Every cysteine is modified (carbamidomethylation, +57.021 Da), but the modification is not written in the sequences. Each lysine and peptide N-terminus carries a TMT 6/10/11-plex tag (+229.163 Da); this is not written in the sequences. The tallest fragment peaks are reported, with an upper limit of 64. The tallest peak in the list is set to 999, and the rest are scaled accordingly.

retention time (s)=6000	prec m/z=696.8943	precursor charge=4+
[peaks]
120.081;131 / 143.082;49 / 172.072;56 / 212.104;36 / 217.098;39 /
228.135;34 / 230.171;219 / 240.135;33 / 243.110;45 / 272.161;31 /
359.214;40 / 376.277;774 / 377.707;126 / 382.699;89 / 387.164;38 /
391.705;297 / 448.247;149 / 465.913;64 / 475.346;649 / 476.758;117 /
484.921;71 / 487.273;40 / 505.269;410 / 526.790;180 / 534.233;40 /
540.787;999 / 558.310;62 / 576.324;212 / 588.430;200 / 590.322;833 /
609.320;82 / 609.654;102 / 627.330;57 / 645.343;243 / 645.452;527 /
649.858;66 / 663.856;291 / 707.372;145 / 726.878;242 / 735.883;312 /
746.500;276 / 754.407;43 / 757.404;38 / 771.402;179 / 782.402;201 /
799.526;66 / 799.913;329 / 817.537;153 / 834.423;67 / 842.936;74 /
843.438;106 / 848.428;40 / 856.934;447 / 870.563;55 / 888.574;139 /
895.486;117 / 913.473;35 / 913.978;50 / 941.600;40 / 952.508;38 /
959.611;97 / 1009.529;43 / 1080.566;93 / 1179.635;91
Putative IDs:
1) EQASHLGGAVFSGAGNIAAATGLVK (99%)
Modified residues: only the fixed ones | Formula: C117[13C]8H204N32[15N]2O37 | Calculated mass: 2783.5336 Da | Explained intensity: 87% | Backbone bonds with an ion: 24 of 24 | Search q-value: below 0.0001 | Source protein: Beta-synuclein (Sncb, Q91ZZ3) | Organism: Mus musculus | Neutral mass: 2783.548 Da
Fragment annotation:
| m/z | ion |
|---|---|
| 376.277 | y1 |
| 475.346 | y2 |
| 588.430 | y3 |
| 645.452 | y4 |
| 746.500 | y5 |
| 817.537 | y6 |
| 888.574 | y7 |
| 959.611 | y8 |
| 359.214 | b1 |
| 487.273 | b2 |
| 558.310 | b3 |
| 645.343 | b4 |
| 782.402 | b5 |
| 391.705 | b5^2+ |
| 895.486 | b6 |
| 448.247 | b6^2+ |
| 952.508 | b7 |
| 476.758 | b7^2+ |
| 1009.529 | b8 |
| 505.269 | b8^2+ |
| 1080.566 | b9 |
| 540.787 | b9^2+ |
| 1179.635 | b10 |
| 590.322 | b10^2+ |
| 663.856 | b11^2+ |
| 707.372 | b12^2+ |
| 735.883 | b13^2+ |
| 771.402 | b14^2+ |
| 799.913 | b15^2+ |
| 856.934 | b16^2+ |
| 913.473 | b17^2+ |
| 799.526 | y6-H2O |
| 870.563 | y7-H2O |
| 941.600 | y8-H2O |
| 627.330 | b4-H2O |
| 382.699 | b5-H2O^2+ |
| 726.878 | b13-H2O^2+ |
| 848.428 | b16-NH3^2+ |
| 754.407 | a5 |
| 143.082 | int. AA |
| 172.072 | int. GN |
| 228.135 | int. NI |
| 243.110 | int. AGN |
| 272.161 | int. TGL |
| 120.081 | immonium F |
| 230.171 | intact tag |
| 913.978 | b17^2+ isotope |

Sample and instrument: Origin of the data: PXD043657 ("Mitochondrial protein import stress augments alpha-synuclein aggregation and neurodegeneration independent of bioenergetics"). The sample derives from Mus musculus. Recorded for this sample: material: spinal cord, Triton X-100 insoluble fraction; extract: 0.5% Triton X-100 insoluble fraction. The digesting enzyme was trypsin. Instrument: Orbitrap Fusion Lumos.